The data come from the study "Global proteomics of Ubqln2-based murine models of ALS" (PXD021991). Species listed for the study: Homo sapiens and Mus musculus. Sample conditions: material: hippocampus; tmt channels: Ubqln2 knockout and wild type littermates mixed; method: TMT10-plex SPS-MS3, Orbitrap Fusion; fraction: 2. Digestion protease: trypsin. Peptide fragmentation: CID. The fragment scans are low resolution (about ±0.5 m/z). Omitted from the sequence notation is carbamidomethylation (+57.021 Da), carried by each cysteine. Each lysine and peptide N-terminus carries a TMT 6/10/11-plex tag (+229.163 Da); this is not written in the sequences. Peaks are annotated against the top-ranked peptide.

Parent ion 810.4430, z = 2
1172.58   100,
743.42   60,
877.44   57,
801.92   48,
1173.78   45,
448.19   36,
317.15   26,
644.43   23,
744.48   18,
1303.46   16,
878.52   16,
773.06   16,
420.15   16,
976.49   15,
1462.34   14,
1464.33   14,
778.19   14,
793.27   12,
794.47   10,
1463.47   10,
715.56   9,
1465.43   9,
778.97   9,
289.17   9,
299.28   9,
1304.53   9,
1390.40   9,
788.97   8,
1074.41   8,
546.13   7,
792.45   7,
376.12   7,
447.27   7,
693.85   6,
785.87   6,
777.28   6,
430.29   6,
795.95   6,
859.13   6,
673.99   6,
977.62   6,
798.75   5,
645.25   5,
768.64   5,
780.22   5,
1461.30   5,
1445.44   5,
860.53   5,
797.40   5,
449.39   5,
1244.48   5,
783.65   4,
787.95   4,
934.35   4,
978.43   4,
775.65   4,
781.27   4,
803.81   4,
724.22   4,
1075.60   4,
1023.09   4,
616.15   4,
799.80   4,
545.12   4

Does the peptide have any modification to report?
Nope.

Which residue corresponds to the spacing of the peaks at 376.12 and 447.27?
Observed difference: 71.15. Matching residue: alanine (A). Residue mass: 71.04.

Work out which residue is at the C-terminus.
R, that is, arginine.

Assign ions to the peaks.
y3 +SNR 376.12
y4 +A 447.27
y5 +V 546.13
y8 +PSF 877.44
y9 +V 976.49
y11 +PV 1172.58
b1 +S 317.15
b2 +M 448.19
b4 +PV 644.43
b5 +V 743.42
a2 420.15
a5 715.56
y2 or a1 289.17
b4 M+1 645.25
b5 M+1 744.48
y8 M+1 878.52
y9 M+1 977.62
y11 M+1 1173.78

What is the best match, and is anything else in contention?
SMPVVPSFVASNR
Confidence: 0.99
Other possibilities: none close